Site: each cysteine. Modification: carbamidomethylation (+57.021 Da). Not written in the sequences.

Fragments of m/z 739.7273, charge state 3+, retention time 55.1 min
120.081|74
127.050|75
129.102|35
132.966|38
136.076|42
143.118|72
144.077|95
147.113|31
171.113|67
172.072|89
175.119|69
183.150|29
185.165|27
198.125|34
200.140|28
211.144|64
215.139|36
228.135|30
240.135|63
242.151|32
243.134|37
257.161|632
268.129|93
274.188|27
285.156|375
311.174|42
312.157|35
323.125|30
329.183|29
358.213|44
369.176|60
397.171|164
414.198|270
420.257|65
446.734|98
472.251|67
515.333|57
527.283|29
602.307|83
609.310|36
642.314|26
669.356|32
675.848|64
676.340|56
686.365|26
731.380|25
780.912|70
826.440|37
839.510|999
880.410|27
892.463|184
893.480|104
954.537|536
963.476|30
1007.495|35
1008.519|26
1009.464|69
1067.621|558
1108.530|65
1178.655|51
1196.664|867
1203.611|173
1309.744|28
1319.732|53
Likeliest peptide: AVASLNTPLFPVDPSVHPAER
Confidence: 0.99
Not ruled out: none close
Mods: none | Formula: C100H157N27O30 | Calculated monoisotopic mass: 2216.1590 Da | Error: +0.5 ppm | Explained intensity: 16% | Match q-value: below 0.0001 | Observed mass: 2216.160 Da
Marked peaks:
ion	m/z
y1+	175.12
y4+	472.25
y5+	609.31
y8+	892.46
y8++	446.73
y9+	1007.50
y11+	1203.61
y11++	602.31
y12++	675.85
y14++	780.91
b2+	171.11
b3+	242.15
b4+	329.18
b4-H2O+	311.17
a2+	143.12
Imm-F	120.08

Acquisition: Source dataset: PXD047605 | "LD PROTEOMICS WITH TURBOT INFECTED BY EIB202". The sample was sourced from Scophthalmus maximus. Recorded for this sample: material: liver lipid droplets; time: 48 hours post-injection; treatment: PBS injection (control). Protease: trypsin. Note that the data were acquired on Q Exactive HF with HCD fragmentation.